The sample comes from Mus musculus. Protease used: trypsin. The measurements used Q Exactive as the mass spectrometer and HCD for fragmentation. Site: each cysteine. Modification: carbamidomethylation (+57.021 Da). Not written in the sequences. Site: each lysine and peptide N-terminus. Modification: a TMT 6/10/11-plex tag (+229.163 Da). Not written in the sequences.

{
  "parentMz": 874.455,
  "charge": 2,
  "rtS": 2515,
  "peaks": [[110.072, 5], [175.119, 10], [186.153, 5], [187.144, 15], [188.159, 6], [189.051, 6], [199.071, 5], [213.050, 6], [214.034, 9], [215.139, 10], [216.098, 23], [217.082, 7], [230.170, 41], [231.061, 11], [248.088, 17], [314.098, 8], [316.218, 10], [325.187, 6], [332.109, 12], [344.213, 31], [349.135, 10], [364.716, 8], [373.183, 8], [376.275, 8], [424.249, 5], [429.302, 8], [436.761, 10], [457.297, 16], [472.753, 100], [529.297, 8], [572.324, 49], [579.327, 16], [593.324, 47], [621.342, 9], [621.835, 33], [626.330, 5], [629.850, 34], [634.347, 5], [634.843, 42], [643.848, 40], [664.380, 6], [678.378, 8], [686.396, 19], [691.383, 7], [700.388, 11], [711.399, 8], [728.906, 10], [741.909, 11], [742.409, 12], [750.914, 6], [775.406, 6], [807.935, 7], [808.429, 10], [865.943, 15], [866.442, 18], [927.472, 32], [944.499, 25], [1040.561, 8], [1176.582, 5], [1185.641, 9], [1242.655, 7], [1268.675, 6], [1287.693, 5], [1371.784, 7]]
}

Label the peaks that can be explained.
187.144: internal TI-CO; 199.071: internal TD-H2O; 215.139: internal TI; 216.098: internal TN; 217.082: internal TD; 230.170: cleaved tag; 231.061: y2-NH3; 248.088: y2; 316.218: a1; 332.109: y3-NH3; 344.213: b1; 349.135: y3; 373.183: internal DRT; 429.302: a2; 457.297: b2; 472.753: b6 2+; 529.297: b7 2+; 572.324: b3; 593.324: b8 2+; 634.843: b9-H2O 2+; 643.848: b9 2+; 691.383: b10-H2O 2+; 700.388: b10 2+; 711.399: b4-NH3; 741.909: b11-H2O 2+; 742.409: b11-H2O 2+ iso1; 750.914: b11 2+; 807.935: b12 2+; 865.943: prec-NH3 2+; 866.442: prec-NH3 2+ iso1; 927.472: b6-NH3; 944.499: b6; 1040.561: b7-NH3; 1176.582: y10; 1185.641: b8; 1268.675: b9-H2O

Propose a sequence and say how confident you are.
* NIDRTDLQTITND [99%]

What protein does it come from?
Collagen alpha-3(VI) chain (Col6a3, E9PWQ3), residues 1574 to 1586.

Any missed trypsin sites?
1: after R4.

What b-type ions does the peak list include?
b1, b2, b3, b6, b7, b8, b9, b10, b11 and b12.